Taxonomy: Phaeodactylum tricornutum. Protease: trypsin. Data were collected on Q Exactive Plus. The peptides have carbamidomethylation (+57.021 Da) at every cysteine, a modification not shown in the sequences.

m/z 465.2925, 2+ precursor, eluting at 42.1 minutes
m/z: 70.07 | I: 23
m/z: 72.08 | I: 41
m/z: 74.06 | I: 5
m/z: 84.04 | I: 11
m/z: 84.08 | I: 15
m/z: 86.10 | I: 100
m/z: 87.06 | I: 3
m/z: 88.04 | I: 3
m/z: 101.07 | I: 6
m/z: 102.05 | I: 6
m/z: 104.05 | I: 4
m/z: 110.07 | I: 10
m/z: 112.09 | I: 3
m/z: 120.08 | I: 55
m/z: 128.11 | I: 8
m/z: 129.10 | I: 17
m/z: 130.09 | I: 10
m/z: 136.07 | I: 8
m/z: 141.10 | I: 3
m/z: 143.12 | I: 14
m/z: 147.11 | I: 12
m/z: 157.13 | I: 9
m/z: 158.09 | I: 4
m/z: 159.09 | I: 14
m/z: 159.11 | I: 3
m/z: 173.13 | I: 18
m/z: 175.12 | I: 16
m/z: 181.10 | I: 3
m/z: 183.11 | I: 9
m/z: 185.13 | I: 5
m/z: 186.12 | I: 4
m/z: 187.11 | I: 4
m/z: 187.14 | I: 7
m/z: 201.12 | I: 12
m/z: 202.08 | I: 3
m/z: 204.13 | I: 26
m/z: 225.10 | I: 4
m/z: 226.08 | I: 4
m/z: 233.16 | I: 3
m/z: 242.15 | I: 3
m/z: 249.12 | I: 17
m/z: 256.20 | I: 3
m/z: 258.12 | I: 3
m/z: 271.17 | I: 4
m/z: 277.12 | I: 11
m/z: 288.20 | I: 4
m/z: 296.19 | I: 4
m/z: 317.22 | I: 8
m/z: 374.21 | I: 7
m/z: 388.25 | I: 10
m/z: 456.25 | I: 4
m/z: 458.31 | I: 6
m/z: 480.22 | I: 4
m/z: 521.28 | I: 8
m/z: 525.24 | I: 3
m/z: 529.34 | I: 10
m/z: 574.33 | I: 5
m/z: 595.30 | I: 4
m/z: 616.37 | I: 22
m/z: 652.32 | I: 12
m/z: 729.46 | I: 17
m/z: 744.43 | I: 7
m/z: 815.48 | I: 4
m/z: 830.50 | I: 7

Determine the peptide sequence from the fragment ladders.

The precursor m/z of 465.2925 at charge 2+ translates to a neutral mass of 928.570 Da.

y fragments, read from the C-terminus, starting with one water and one proton (19.018):
y1 175.12: +156.10 = R
y2 288.20: +113.08 = L/I
y4 458.31: +170.11 = a gap that could be A + V, or G + L/I
y5 529.34: +71.03 = A
y6 616.37: +87.03 = S
y7 729.46: +113.09 = L/I
y8 830.50: +101.04 = T
Last y -> MH+ (whole peptide): 99.08 = V

Reading, N- to C-terminus: VTLSA<170.11>LR (unresolved stretches are given as masses). L is written for L/I.

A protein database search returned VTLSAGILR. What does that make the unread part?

170.11 = GI (calculated 170.106)
The peptide's calculated mass is 928.571 Da.

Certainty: secure, 99%
Fragment matches: 72.08 = V immonium, 74.06 = T immonium, 86.10 = L/I immonium, 112.09 = R-NH3 immonium, 158.09 = y(1)-NH3, 173.13 = a(2), 175.12 = y(1), 183.11 = b(2)-H2O, 201.12 = b(2), 242.15 = internal-AGI, 271.17 = y(2)-NH3, 288.20 = y(2), 296.19 = b(3)-H2O, 458.31 = y(4), 529.34 = y(5), 616.37 = y(6), 729.46 = y(7), 830.50 = y(8)